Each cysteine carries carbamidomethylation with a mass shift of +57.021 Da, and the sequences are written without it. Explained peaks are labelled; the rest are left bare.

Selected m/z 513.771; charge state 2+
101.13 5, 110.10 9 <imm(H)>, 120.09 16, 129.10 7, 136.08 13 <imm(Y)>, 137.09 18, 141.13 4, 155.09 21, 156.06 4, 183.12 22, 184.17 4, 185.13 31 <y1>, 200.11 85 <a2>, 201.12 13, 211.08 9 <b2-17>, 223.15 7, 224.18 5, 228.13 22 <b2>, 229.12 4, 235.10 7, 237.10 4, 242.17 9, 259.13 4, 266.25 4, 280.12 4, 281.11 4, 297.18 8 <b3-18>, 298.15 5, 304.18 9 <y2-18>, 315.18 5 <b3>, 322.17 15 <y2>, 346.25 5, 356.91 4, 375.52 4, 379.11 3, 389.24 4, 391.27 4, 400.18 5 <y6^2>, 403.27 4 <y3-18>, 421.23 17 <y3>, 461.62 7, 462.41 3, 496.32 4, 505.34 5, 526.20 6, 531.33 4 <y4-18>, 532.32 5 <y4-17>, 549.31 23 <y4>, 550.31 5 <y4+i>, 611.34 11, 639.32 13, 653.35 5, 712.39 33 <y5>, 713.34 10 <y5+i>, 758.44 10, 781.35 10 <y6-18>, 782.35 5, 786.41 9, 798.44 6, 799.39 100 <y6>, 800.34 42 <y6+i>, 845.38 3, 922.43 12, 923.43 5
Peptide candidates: {"NLSYQVHR[Label:13C(6)15N(4)]": "confident, 99%"}
Modified residues: a heavy SILAC label on R8
Formula: C38[13C]6H69N11[15N]4O13
Monoisotopic mass: 1025.5282 Da
Share of listed intensity explained: 61%
Bonds covered: 6 of 7
Protein: Catenin delta-1 (CTNND1, O60716)
Measured neutral mass: 1025.527 Da
Order taken from the database: N1-L2

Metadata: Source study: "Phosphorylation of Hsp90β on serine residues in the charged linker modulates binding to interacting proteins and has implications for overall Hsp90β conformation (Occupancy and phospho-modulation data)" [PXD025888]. The biological material was derived from Homo sapiens. Note that the instrument was Orbitrap Fusion. Fragment m/z values are accurate only to about 0.5.